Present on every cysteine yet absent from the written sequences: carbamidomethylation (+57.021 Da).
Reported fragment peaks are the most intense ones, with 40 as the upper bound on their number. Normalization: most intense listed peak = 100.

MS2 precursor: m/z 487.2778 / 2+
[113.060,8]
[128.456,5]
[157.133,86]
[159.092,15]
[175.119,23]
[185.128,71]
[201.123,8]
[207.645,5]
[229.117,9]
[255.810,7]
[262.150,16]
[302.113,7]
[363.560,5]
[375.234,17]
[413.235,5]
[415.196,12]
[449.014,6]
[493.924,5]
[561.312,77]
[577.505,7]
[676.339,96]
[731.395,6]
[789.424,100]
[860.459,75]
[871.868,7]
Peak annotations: 175.119: y1, 262.150: y2, 375.234: y3, 561.312: y4, 676.339: y5, 789.424: y6, 860.459: y7, 185.128: b2, 413.235: b4, 157.133: a2, 201.123: int IS, 229.117: int LD, 302.113: int DW, 415.196: int LDW, 159.092: immonium W
Ranked matches:
  LALDWISR | 0.99
Elemental formula: C45H72N12O12 | Calculated monoisotopic mass: 972.5393 Da | Explained intensity: 91% | Cleavages seen: 7 of 7 | Neutral mass: 972.541 Da | Cleavage: one end was not made by the enzyme

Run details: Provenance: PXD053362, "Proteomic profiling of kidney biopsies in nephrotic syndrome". Sample organism: Homo sapiens. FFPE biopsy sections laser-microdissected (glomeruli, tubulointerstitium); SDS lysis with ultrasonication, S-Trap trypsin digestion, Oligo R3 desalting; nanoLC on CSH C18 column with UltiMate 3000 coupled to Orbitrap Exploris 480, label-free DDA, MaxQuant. Sample conditions: material: laser-microdissected kidney biopsy tissue (FFPE); clinical group: idiopathic nephrotic syndrome. The protease here was trypsin. Fragmentation by HCD; spectra measured on Orbitrap Exploris 480.